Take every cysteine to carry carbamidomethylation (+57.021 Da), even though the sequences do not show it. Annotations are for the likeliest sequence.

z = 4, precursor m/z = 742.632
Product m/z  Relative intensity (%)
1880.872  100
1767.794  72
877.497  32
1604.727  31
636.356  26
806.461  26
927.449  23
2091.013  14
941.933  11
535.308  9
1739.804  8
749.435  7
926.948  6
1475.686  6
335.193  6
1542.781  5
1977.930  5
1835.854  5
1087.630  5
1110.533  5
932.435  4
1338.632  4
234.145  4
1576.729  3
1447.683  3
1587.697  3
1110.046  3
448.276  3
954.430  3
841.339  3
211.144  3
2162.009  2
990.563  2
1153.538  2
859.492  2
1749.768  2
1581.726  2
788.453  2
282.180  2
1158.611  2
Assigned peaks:
234.145 y2
335.193 y3
448.276 y4
535.308 y5
636.356 y6
749.435 y7
806.461 y8
877.497 y9
1087.630 y11
927.449 b8
1153.538 b10
1338.632 b12
1475.686 b13
1604.727 b14
1767.794 b15
1880.872 b16
1977.930 b17
2091.013 b18
1110.046 b20^2
788.453 y8-H2O
859.492 y9-H2O
1587.697 b14-NH3
1749.768 b15-H2O
932.435 b16-NH3^2
1447.683 a13
1576.729 a14
1739.804 a15
211.144 internal-LP
282.180 internal-PIA
Call: ADEIIRNDPEANHEYLPIAGLTSLTSK - 0.99
Formula: C129H207N35O45
Intensity explained: 90%
Bonds covered: 16 of 26
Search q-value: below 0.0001
From protein: Aspartate aminotransferase (SMACR_01203, A0A8S8ZXZ0)
Residues: 120-146
Neutral mass: 2966.499 Da

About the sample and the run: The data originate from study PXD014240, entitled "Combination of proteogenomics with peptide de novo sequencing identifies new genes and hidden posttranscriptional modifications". Biological source: Sordaria macrospora. Conditions of this sample: strain: R19027 (wild type); genotype: wild type; genome: PRJNA391581; material: mycelium; time: 7 days; medium: BMM liquid medium; method: trypsin digestion, pH 8. Proteins were subjected to digestion with trypsin.